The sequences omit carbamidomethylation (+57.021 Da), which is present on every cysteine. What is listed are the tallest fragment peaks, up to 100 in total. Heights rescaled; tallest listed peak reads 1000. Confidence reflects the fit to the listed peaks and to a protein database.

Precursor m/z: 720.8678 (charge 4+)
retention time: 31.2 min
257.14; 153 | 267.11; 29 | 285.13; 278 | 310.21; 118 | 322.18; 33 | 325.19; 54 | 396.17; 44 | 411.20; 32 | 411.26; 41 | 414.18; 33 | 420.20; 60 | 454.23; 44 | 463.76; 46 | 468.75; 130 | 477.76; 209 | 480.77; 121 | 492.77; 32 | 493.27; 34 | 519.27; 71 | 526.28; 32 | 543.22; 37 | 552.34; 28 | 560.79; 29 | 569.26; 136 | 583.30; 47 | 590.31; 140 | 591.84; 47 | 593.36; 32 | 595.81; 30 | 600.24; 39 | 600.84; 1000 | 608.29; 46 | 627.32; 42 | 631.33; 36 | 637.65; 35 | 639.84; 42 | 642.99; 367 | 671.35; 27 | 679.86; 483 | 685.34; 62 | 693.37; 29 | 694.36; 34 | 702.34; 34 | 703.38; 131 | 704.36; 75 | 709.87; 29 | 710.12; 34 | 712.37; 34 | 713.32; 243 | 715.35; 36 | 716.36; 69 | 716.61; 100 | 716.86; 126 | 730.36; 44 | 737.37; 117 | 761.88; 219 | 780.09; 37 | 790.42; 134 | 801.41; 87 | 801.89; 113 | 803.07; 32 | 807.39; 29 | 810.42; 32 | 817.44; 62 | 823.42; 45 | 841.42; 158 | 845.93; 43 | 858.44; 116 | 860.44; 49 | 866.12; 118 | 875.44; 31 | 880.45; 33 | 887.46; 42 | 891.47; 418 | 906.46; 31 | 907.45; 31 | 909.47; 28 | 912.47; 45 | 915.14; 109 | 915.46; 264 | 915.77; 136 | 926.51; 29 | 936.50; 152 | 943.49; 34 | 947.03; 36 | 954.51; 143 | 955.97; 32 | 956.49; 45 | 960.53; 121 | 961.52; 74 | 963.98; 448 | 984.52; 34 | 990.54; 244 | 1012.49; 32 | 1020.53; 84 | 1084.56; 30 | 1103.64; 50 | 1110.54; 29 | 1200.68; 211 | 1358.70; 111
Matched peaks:
y8+: 960.53
y8++: 480.77
y10++: 595.81
y11++: 631.33
y12+: 1358.70
y12++: 679.86
y13++: 737.37
y14++: 801.89
y15++: 858.44
y16++: 915.46
y17++: 963.98
y17+++: 642.99
y18++: 1020.53
y19++: 1084.56
y21+++: 780.09
y23+++: 866.12
y24+++: 915.14
b2+: 285.13
b3+: 414.18
b4+: 543.22
b5+: 600.24
b6+: 713.32
b7+: 841.42
b8+: 954.51
b8++: 477.76
b9++: 526.28
b10++: 583.30
b11++: 639.84
b12++: 704.36
b13++: 761.88
b15++: 845.93
b21+++: 801.41
y8-NH3+: 943.49
y12-NH3++: 671.35
y16-H2O++: 906.46
b3-H2O+: 396.17
b7-H2O+: 823.42
b8-H2O+: 936.50
b8-H2O++: 468.75
b16-H2O++: 887.46
a2+: 257.14
a6+: 685.34
a8+: 926.51
parent-H2O++++: 716.36
parent-NH3++++: 716.61
internal-LPN: 325.19
internal-PNLE: 454.23
internal-PNLED: 569.26
parent-NH3++++ isotope: 716.86
Top candidate: HFEEGLKLPNLEDPATEPLRDFGQK
Estimated confidence: 99%
Modified residues: none
Molecular formula: C129H198N34O41
Calculated monoisotopic mass: 2879.4454 Da
Share of listed intensity explained: 58%
Cleavages seen: 17 of 24
Observed mass: 2879.442 Da
Residues the ladder does not order: T16-E17, P18-D21, F22-K25

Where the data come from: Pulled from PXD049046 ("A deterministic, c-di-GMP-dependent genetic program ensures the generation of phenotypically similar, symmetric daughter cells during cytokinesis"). Source organism: Myxococcus xanthus. Conditions of this sample: material: cells; treatment: biotin 100 µM and cephalexin 35 µg/ml; time: 4 h; medium: 1% CTT liquid medium; extract: streptavidin enrichment of biotinylated proteins, on-bead tryptic digest. The peptides come from proteins digested with trypsin. Run on Orbitrap Exploris 480, fragmented with HCD.